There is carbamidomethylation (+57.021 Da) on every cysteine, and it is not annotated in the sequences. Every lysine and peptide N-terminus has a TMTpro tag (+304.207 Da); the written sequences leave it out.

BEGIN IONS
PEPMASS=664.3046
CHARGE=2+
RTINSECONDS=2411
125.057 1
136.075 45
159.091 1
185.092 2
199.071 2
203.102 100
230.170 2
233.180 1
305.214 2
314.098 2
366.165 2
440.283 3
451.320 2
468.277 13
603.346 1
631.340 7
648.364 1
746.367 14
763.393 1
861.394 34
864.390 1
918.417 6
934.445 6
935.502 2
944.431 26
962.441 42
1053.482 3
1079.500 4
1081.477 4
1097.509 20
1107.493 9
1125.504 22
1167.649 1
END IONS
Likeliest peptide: YYDDTYPS (prob. 99%)
Calculated mass: 1326.5941 Da
Matched intensity: 91%
Bond coverage: 6 of 7
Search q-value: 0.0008
From protein: Coatomer subunit zeta-1 (Copz1, P61924)
Location: 30-37
Cleavage: one end was not made by the enzyme
Order not shown by the fragments: P7-S8
Identified fragments:
mz,ion
136.075,Y immonium
185.092,y2-H2O
203.102,y2
305.214,whole tag
366.165,y3
440.283,a1
468.277,b1
603.346,a2
631.340,b2
746.367,b3
861.394,b4
934.445,a5
944.431,b5-H2O
962.441,b5
1097.509,a6
1107.493,b6-H2O
1125.504,b6

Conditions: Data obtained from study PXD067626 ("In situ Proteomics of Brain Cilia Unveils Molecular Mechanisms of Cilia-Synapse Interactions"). This sample is of Mus musculus origin. The enzyme used for digestion was trypsin. Fragmentation mode: HCD.